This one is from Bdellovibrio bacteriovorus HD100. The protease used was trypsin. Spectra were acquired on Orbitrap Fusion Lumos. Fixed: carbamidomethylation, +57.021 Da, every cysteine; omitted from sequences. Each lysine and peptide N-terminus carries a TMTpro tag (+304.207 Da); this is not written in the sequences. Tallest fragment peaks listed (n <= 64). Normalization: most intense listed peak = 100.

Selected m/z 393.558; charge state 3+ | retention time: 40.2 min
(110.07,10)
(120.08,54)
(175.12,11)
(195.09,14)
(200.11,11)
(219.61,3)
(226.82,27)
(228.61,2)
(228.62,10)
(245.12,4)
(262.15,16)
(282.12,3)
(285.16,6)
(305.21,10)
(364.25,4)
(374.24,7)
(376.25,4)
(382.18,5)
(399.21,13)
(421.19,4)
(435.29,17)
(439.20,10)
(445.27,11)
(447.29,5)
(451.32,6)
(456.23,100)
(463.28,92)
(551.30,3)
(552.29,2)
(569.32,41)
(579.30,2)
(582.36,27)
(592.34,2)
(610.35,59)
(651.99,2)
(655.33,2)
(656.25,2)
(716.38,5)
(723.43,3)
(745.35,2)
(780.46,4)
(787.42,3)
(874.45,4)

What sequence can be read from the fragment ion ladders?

Taking the precursor at m/z 393.558 with its charge of 3+, we get a neutral mass of 1177.652 Da.

y series, read from the C-terminus, beginning at water plus a proton (19.018):
y1 175.12: +156.10 = R
y2 262.15: +87.03 = S
y3 399.21: +137.06 = H
y4 456.23: +57.02 = G
y5 569.32: +113.09 = L/I
y6 716.38: +147.06 = F
y7 787.42: +71.04 = A
Delta (MH+ - last y): 391.24 = S with the terminal +304.21

b-ion series, N-terminus onward, starting at 1.007 (a proton):
b2 463.28: +462.27 = a gap consistent with A + S, or G + T, after taking off the terminal +304.21
b3 610.35: +147.07 = F
b4 723.43: +113.08 = L/I
b5 780.46: +57.03 = G
(MH+ - H2O) less the final b ion: 380.19 = a stretch of undetermined residues

Answer: the peptide is SAFLGHSR, with calculated mass 1177.653 Da. The steps do not tell L from I, so the letters chosen there are not shown by the ladders.

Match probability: 99%
Labelled peaks: 175.12 y1, 262.15 y2, 399.21 y3, 200.11 y3++, 456.23 y4, 228.62 y4++, 569.32 y5, 285.16 y5++, 716.38 y6, 787.42 y7, 463.28 b2, 610.35 b3, 723.43 b4, 780.46 b5, 245.12 y2-NH3, 382.18 y3-NH3, 439.20 y4-NH3, 219.61 y4-H2O++, 551.30 y5-H2O, 552.29 y5-NH3, 445.27 b2-H2O, 592.34 b3-H2O, 364.25 a1, 435.29 a2, 582.36 a3, 195.09 internal GH, 282.12 internal GHS, 110.07 imm(H), 120.08 imm(F), 305.21 intact tag